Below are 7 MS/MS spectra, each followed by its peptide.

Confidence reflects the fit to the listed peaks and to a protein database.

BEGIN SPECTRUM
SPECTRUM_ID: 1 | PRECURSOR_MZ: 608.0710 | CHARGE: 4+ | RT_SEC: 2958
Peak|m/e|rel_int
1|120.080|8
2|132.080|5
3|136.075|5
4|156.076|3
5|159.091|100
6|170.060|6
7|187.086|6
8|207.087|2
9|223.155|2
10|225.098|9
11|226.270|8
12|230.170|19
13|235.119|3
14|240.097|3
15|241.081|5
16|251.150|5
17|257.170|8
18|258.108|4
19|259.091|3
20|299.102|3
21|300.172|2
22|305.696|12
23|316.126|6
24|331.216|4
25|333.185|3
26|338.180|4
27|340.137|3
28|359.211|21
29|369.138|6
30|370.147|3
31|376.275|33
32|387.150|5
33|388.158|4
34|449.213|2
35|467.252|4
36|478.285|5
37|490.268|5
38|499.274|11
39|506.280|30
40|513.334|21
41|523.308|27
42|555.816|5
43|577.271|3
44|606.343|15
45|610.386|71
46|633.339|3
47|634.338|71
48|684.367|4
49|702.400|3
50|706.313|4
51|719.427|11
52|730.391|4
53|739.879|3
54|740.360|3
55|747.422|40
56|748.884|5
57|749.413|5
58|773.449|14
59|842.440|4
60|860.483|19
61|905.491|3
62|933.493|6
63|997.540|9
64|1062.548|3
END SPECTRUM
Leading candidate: (+229.16)-EFQLWEEQLHSYPHK(+229.16) (confidence 0.99)
Chemical formula: C108[13C]8H167N25[15N]2O30; Taxon: Homo sapiens
Interpreted peaks: y1 +K(+229.16) 376.28, y2 +H 513.33, y2²⁺ 257.17, y3 +P 610.39, y3²⁺ 305.70, y4 +Y 773.45, y5 +S 860.48, y6 +H 997.54, y6²⁺ 499.27, y6³⁺ 333.19, y7²⁺ +L 555.82, y9²⁺ +EQ 684.37, y10²⁺ +E 748.88, b1 +(+229.16)-E 359.21, b2 +F 506.28, b3 +Q 634.34, b4 +L 747.42, b5 +W 933.49, b6 +E 1062.55, y6-H2O²⁺ 490.27, y10-H2O²⁺ 739.88, b4-NH3 730.39, a1 331.22, a2 478.29, a3 606.34, a4 719.43, int HS-H2O 207.09, int LH-CO 223.16, int HS 225.10, int PH 235.12, int EQ-H2O 240.10, int EE-H2O 241.08, int LH 251.15, int EQ 258.11, int EE 259.09, int LW 300.17, int WE 316.13, int LHS 338.18, int EEQ-H2O 369.14, int HSY-H2O 370.15, int EEQ 387.15, int HSY 388.16, imm F 120.08, imm Y 136.08, imm W 159.09, whole tag 230.17

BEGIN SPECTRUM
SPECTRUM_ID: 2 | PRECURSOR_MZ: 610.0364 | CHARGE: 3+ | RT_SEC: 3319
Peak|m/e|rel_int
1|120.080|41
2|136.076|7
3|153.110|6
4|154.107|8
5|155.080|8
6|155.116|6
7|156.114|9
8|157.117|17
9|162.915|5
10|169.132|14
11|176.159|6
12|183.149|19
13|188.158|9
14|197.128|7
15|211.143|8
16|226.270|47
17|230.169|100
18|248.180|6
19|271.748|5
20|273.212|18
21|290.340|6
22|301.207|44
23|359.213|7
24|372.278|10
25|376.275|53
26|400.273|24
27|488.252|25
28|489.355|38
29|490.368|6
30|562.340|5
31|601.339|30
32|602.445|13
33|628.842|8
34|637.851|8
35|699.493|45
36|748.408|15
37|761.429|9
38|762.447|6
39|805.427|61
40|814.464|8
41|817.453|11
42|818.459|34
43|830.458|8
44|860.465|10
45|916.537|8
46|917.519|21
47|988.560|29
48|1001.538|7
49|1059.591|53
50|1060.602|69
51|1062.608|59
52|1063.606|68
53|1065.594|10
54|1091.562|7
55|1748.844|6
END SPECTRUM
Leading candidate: (+229.16)-EEIFGPVQPILK(+229.16) (confidence 0.99)
Chemical formula: C81[13C]8H144N16[15N]2O22; Taxon: Homo sapiens
Interpreted peaks: y1 +K(+229.16) 376.28, y2 +L 489.36, y3 +I 602.45, y4 +P 699.49, b1 +(+229.16)-E 359.21, b2 +E 488.25, b3 +I 601.34, b4 +F 748.41, b5 +G 805.43, b7 +PV 1001.54, imm F 120.08, whole tag 230.17

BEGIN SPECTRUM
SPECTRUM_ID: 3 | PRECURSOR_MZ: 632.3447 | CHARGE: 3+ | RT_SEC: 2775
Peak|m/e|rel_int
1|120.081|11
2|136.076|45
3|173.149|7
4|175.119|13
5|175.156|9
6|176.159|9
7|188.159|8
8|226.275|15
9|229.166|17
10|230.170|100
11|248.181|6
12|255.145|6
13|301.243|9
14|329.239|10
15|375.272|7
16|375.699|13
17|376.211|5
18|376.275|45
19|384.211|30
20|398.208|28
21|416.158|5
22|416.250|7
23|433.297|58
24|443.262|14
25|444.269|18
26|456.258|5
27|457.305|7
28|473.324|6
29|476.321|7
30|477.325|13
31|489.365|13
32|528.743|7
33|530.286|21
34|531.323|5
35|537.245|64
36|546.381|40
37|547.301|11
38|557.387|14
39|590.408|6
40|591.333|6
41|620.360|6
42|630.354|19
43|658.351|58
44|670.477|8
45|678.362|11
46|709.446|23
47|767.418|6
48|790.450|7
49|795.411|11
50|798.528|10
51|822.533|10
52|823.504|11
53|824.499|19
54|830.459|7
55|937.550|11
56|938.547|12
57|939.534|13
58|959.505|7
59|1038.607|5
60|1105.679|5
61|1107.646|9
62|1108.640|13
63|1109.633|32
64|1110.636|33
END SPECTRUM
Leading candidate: (+229.16)-WNQHYDLYIGK(+229.16) (confidence 0.99)
Chemical formula: C84[13C]8H133N19[15N]2O22; Taxon: Homo sapiens
Interpreted peaks: y1 +K(+229.16) 376.28, y2 +G 433.30, y3 +I 546.38, y4 +Y 709.45, y5 +L 822.53, y6 +D 937.55, b1 +(+229.16)-W 416.25, b2 +N 530.29, b3 +Q 658.35, b4 +H 795.41, b4²⁺ 398.21, b6²⁺ +YD 537.25, b6-NH3²⁺ 528.74, a3 630.35, a4 767.42, int HYD 416.16, imm Y 136.08, whole tag 230.17, y6+i 938.55

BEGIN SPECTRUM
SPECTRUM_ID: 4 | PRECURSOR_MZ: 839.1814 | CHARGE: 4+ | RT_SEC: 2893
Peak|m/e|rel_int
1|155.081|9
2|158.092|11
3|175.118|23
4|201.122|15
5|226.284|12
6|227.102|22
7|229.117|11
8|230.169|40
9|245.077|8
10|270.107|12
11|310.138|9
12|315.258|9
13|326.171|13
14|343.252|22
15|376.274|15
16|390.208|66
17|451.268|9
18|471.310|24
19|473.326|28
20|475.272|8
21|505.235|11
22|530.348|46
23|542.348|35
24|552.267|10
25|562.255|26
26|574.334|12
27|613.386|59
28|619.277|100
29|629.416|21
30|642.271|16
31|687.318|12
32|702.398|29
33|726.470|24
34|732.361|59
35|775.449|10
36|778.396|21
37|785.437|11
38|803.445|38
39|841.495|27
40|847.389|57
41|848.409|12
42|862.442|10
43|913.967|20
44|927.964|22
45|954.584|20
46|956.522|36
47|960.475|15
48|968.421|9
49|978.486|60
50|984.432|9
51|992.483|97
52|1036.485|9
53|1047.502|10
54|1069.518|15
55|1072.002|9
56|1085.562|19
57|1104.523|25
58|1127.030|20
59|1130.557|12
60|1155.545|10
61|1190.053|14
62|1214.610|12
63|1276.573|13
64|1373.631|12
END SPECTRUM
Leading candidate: (+229.16)-TGSVQTPPDLESSEEVDAAEGAPEVVGPK(+229.16) (confidence 0.90)
Chemical formula: C138[13C]8H235N33[15N]2O54; Taxon: Homo sapiens
Interpreted peaks: y1 +K(+229.16) 376.27, y2 +P 473.33, y3 +G 530.35, y4 +V 629.42, y7 +PEV 954.58, b3 +(+229.16)-TGS 475.27, b4 +V 574.33, b5 +Q 702.40, b6 +T 803.45, b6-H2O 785.44, a6 775.45, whole tag 230.17

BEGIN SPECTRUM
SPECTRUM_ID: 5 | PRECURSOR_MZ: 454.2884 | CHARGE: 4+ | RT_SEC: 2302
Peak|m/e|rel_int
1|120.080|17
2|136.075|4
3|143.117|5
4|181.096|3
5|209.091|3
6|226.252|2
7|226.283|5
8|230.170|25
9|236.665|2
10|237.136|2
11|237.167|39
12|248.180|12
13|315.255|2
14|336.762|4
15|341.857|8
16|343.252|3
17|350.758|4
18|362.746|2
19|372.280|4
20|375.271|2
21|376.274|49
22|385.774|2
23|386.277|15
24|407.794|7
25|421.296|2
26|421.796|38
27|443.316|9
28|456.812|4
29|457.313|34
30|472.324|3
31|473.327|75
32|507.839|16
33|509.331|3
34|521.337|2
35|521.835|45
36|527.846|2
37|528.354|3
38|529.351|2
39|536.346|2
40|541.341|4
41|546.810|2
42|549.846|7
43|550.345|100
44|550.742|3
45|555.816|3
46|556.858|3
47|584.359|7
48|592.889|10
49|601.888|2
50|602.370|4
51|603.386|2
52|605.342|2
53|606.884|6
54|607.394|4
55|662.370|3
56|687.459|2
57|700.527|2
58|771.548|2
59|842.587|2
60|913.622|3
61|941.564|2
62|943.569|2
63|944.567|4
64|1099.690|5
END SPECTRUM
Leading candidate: (+229.16)-K(+229.16)LAAAEGLEPK(+229.16) (confidence 0.99)
Chemical formula: C74[13C]12H147N16[15N]3O22
Interpreted peaks: y1 +K(+229.16) 376.27, y2 +P 473.33, y2²⁺ 237.17, y3 +E 602.37, b2²⁺ +(+229.16)-K(+229.16)L 350.76, b3 +A 771.55, b3²⁺ 386.28, b4 +A 842.59, b4²⁺ 421.80, b5 +A 913.62, b5²⁺ 457.31, b6²⁺ +E 521.84, b7 +G 1099.69, b7²⁺ 550.35, b8²⁺ +L 606.88, y3-H2O 584.36, b7-H2O²⁺ 541.34, whole tag 230.17

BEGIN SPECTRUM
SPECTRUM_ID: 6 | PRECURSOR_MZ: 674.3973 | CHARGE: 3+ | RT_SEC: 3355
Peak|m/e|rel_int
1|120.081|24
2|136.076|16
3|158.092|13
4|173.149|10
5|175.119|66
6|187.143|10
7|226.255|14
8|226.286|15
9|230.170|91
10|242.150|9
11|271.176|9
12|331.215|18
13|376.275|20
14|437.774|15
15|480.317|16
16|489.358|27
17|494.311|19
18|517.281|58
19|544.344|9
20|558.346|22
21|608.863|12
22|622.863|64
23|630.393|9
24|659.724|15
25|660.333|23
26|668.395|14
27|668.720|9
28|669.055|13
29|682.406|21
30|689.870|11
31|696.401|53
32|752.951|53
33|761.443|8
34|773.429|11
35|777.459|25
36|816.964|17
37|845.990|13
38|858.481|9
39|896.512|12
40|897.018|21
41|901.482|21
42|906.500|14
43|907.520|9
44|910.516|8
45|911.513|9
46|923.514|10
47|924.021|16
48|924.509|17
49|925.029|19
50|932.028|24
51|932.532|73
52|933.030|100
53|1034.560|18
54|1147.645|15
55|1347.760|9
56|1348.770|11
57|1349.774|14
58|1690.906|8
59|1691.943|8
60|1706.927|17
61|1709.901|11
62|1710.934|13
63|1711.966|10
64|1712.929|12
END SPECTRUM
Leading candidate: (+229.16)-TADK(+229.16)LQEFLQTLR (confidence 0.99)
Chemical formula: C85[13C]8H155N21[15N]2O26; Taxon: Homo sapiens
Interpreted peaks: y1 +R 175.12, y5 630.39, y6 +F 777.46, y7 +E 906.50, y8 +Q 1034.56, y9 +L 1147.65, y12²⁺ +ADK(+229.16) 845.99, b1 +(+229.16)-T 331.22, b3 +AD 517.28, b4²⁺ +K(+229.16) 437.77, b5²⁺ +L 494.31, b6²⁺ +Q 558.35, b7²⁺ +E 622.86, b8²⁺ +F 696.40, b9²⁺ +L 752.95, b10²⁺ +Q 816.96, b12²⁺ +TL 924.02, y1-NH3 158.09, y2-NH3 271.18, b11-H2O²⁺ 858.48, precursor-H2O³⁺ 668.40, precursor-NH3³⁺ 668.72, int LQ 242.15, imm F 120.08, whole tag 230.17, precursor-NH3³⁺+i 669.06

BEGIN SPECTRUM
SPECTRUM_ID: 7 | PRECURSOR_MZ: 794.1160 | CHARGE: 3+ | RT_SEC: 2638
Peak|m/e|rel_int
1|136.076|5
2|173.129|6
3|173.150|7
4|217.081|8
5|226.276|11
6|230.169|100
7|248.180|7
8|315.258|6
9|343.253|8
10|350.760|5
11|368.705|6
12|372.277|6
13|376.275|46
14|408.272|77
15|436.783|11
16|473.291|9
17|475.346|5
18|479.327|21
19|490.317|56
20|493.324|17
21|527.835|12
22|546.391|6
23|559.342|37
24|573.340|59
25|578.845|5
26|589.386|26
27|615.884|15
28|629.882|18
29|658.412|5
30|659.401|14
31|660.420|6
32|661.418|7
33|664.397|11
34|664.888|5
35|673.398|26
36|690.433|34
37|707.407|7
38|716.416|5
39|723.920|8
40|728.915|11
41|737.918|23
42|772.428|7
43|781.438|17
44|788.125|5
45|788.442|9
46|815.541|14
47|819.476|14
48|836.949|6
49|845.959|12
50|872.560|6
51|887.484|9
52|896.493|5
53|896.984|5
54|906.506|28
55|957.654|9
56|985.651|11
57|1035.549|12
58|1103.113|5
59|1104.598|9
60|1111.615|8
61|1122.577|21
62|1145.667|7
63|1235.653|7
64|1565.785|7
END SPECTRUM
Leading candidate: (+229.16)-LK(+229.16)DGLC(+57.02)LSESETVNK(+229.16) (confidence 0.99)
Chemical formula: C94[13C]12H181N22[15N]3O33S; Taxon: Homo sapiens
Interpreted peaks: y1 +K(+229.16) 376.28, y2 +N 490.32, y3 +V 589.39, y4 +T 690.43, y5 +E 819.48, y6 +S 906.51, y7 +E 1035.55, y8 +S 1122.58, y9 +L 1235.65, b1 +(+229.16)-L 343.25, b2²⁺ +K(+229.16) 350.76, b3 +D 815.54, b3²⁺ 408.27, b4 +G 872.56, b4²⁺ 436.78, b5 +L 985.65, b5²⁺ 493.32, b6 +C(+57.02) 1145.67, b6²⁺ 573.34, b7²⁺ +L 629.88, b8²⁺ +S 673.40, b9²⁺ +E 737.92, b10²⁺ +S 781.44, b11²⁺ +E 845.96, y2-NH3 473.29, b8-H2O²⁺ 664.40, b8-NH3²⁺ 664.89, b9-H2O²⁺ 728.92, b10-H2O²⁺ 772.43, b11-H2O²⁺ 836.95, a1 315.26, precursor-NH3³⁺ 788.44, int SE 217.08, whole tag 230.17

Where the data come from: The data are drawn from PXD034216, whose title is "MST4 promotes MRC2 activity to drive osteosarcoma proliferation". Species of origin: Homo sapiens. The sample: strain: SaOS-2; material: osteosarcoma cells; tmt mix: MST4 overexpression and empty vector control, three replicates each. The digest was prepared with trypsin. Spectra were recorded on Orbitrap Fusion using HCD fragmentation.